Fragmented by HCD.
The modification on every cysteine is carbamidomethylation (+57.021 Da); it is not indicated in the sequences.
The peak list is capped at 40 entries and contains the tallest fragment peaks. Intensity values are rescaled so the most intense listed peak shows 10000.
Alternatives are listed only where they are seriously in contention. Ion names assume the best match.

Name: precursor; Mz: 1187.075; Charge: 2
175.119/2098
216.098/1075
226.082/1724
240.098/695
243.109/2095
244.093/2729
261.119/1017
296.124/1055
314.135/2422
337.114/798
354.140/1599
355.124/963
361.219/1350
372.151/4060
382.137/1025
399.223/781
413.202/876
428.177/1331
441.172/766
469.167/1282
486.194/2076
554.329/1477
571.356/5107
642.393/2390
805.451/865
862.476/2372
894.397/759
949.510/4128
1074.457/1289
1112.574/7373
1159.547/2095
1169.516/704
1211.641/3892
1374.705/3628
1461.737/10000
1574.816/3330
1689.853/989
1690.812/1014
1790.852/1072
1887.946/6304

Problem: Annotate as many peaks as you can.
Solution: 175.119 -> y1 +R, 361.219 -> y3 +SV, 571.356 -> y5 +PL, 642.393 -> y6 +A, 805.451 -> y7 +Y, 862.476 -> y8 +G, 949.510 -> y9 +S, 1112.574 -> y10 +Y, 1211.641 -> y11 +V, 1374.705 -> y12 +Y, 1461.737 -> y13 +S, 1574.816 -> y14 +I, 1689.853 -> y15 +D, 1887.946 -> y17 +PT, 244.093 -> b2 +NE, 372.151 -> b3 +Q, 486.194 -> b4 +N, 554.329 -> y5-NH3, 226.082 -> b2-H2O, 354.140 -> b3-H2O, 355.124 -> b3-NH3, 469.167 -> b4-NH3, 894.397 -> b8-H2O, 216.098 -> a2, 243.109 -> int QN, 296.124 -> int PTD-H2O, 314.135 -> int PTD, 428.177 -> int NPTD

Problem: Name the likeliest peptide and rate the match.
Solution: {"NEQNPTDISYVYSGYAPLSVR": "99%"}

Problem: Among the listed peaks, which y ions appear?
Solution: y1, y3, y5, y6, y7, y8, y9, y10, y11, y12, y13, y14, y15 and y17.

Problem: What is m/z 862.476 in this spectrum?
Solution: m/z 862.476 = y8; the last 8 residues (GYAPLSVR), charge 1+.

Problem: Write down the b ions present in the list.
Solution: b2, b3 and b4.